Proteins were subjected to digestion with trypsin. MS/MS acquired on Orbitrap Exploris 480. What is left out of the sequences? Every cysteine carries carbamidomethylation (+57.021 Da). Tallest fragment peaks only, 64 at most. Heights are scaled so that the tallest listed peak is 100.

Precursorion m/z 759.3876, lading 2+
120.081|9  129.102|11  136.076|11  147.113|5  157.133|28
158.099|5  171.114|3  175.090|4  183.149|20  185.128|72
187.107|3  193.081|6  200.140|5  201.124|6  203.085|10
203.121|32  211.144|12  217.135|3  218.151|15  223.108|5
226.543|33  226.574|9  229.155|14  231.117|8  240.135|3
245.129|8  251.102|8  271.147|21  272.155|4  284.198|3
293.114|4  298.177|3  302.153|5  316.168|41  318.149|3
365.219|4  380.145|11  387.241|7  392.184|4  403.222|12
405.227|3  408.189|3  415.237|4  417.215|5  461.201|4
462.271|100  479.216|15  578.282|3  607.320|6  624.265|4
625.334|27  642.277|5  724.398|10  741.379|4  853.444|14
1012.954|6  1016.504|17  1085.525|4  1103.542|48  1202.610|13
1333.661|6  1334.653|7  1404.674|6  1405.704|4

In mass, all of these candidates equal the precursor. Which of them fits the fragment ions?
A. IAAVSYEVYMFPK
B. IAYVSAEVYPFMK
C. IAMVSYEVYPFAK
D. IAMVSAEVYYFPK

C, namely IAMVSYEVYPFAK. Matching b and y ions: 4 for A, 4 for B, 15 for C and 9 for D.

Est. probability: 0.99
Ions assigned:
462.271 y(4)
185.128 b(2)
1103.542 y(9)
316.168 b(3)
203.121 internal MV-CO
157.133 a(2)
625.334 y(5)
1016.504 y(8)
218.151 y(2)
479.216 internal VSYE
853.444 y(7)
1202.610 y(10)
129.102 y(1)-H2O
380.145 internal SYE
136.076 immonium Y
724.398 y(6)
203.085 internal AM
120.081 immonium F
251.102 internal SY
245.129 internal PF
231.117 internal MV
387.241 a(4)
201.124 y(2)-NH3
1333.661 y(11)
1404.674 y(12)
223.108 internal SY-CO
302.153 internal AMV
200.140 y(2)-H2O
147.113 y(1)
392.184 internal YEV
415.237 b(4)
365.219 y(3)
1085.525 y(9)-H2O
175.090 internal AM-CO
293.114 internal YE
318.149 internal MVS
217.135 internal PF-CO
187.107 internal VS
408.189 internal YPF